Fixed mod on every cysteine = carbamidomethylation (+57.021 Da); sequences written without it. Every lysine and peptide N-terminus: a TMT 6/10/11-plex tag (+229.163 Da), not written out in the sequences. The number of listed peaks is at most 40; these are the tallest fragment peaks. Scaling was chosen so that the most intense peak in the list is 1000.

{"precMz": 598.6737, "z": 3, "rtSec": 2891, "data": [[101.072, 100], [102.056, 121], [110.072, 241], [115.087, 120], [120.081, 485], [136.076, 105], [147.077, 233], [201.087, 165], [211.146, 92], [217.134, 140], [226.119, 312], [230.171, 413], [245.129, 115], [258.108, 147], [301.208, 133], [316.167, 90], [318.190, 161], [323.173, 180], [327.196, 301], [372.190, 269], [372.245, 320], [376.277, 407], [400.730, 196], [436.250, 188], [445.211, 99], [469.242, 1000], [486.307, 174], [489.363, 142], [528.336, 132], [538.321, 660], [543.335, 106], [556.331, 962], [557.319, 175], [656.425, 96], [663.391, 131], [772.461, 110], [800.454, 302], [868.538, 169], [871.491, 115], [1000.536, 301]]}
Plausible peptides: {"AAPSPFAELVLPPQQ": "very strong"}
Mods: only the fixed ones | Monoisotopic mass: 1792.9926 Da | Error: +3.7 ppm | Species: Homo sapiens
What each peak is: 147.08 is y1, 372.19 is y3, 469.24 is y4, 301.21 is b1, 372.25 is b2, 556.33 is b4, 800.45 is b6, 871.49 is b7, 1000.54 is b8, 258.11 is y2-17, 538.32 is b4-18, 528.34 is a4, 772.46 is a6, 201.09 is internal-AE, 211.15 is internal-LP, 217.13 is internal-PF-28, 226.12 is internal-PQ, 245.13 is internal-PF, 316.17 is internal-PFA, 323.17 is internal-PPQ, 445.21 is internal-PFAE, 101.07 is immonium Q, 102.06 is immonium E, 120.08 is immonium F, 230.17 is intact tag

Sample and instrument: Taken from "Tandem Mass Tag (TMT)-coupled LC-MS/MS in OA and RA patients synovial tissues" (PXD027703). Sample from Homo sapiens. Experimental condition: run type: fraction series; material: synovial tissue; mixed groups: rheumatoid arthritis pools and osteoarthritis pools; extract: high pH reversed-phase peptide fraction. The protease used was trypsin. Measured on Q Exactive (HCD).